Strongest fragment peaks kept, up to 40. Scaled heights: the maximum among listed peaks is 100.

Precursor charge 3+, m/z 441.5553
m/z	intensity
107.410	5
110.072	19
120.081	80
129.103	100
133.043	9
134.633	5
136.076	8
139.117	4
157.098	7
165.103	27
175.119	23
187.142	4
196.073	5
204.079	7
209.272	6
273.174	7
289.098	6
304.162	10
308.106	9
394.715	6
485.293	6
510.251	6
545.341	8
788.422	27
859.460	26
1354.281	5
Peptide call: GVFC(+57.02)AGADLKER
Conf.: 99%
Other contenders: nothing close
PTMs: carbamidomethylation on C4; Molecular formula: C56H91N17O18S; Calculated monoisotopic mass: 1321.6449 Da; Precursor mass error: -0.6 ppm; Cleavages seen: 7 of 11; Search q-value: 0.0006; Protein match: Enoyl-CoA hydratase domain-containing protein 2, mitochondrial (ECHDC2, Q86YB7); Location: 88-99; Precursor neutral mass: 1321.644 Da; Order taken from the database: G1-V2, G6-D8, L9-K10
Peak annotations: 129.103 (a(2)) | 120.081 (imm(F)) | 788.422 (y(7)) | 859.460 (y(8)) | 175.119 (y(1)) | 304.162 (b(3)) | 133.043 (imm(C(cam))) | 308.106 (FC(+57.02) internal) | 545.341 (y(4)) | 273.174 (y(4)^2) | 157.098 (b(2)) | 394.715 (y(7)^2) | 289.098 (C(+57.02)AG internal) | 510.251 (b(10)^2)

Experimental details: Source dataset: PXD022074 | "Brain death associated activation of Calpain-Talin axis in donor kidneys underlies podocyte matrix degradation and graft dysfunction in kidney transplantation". Origin (species): Homo sapiens. Biopsies homogenised in RIPA with inhibitors; pools of five per outcome separated by SDS-PAGE, lanes cut into horizontal slices, in-gel reduction, alkylation and trypsin digestion; nano-UHPLC-MS/MS on Q Exactive HF, label-free. The sample: run type: fraction series; material: kidney cortex biopsy, pooled; fraction: gel slice 18. For digestion, trypsin was used. Instrument | Q Exactive HF.